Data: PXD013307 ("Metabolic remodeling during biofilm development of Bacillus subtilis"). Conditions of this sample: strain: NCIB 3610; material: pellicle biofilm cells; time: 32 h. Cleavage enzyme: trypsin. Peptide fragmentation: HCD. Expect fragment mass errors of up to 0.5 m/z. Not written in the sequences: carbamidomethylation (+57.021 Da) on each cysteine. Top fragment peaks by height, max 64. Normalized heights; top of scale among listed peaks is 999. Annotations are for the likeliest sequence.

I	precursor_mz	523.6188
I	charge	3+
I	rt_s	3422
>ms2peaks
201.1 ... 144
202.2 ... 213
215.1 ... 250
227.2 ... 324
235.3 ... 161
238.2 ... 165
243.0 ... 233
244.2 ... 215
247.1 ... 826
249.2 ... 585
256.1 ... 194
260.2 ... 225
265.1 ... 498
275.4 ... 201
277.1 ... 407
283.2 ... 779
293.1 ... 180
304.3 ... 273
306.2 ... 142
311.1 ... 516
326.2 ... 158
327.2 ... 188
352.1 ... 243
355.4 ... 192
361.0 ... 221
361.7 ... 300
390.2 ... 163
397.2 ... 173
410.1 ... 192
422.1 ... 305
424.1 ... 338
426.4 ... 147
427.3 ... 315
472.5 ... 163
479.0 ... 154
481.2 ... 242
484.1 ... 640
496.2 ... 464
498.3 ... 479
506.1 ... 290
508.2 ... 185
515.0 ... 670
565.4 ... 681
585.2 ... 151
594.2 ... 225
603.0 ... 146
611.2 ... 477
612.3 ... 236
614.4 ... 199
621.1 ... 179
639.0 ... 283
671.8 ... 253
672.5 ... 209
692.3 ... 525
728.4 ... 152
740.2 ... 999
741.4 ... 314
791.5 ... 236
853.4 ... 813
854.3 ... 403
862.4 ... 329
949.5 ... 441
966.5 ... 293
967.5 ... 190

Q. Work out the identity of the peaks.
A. y2 +LK 260.2 | y3 +H 397.2 | y4 +T 498.3 | y5 +L 611.2 | y5^2+ 306.2 | y6 +E 740.2 | y7 +L 853.4 | y7^2+ 427.3 | y8 +L 966.5 | y8^2+ 484.1 | y9^2+ +Y 565.4 | y10^2+ +F 639.0 | y2-17 243.0 | y4-17 481.2 | b3-18 422.1 | b4-18 585.2 | a2 265.1 | y5 iso1 612.3 | y6 iso1 741.4 | y7 iso1 854.3 | y8 iso1 967.5

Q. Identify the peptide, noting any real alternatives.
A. EYFYLLELTHLK, very strong, 99%

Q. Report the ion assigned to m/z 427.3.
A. The identity of the m/z 427.3 peak is y7^2+: the last 7 residues (LELTHLK), charge 2+.

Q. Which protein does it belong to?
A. Rqc2 homolog RqcH (rqcH, O34693), residues 250 to 261.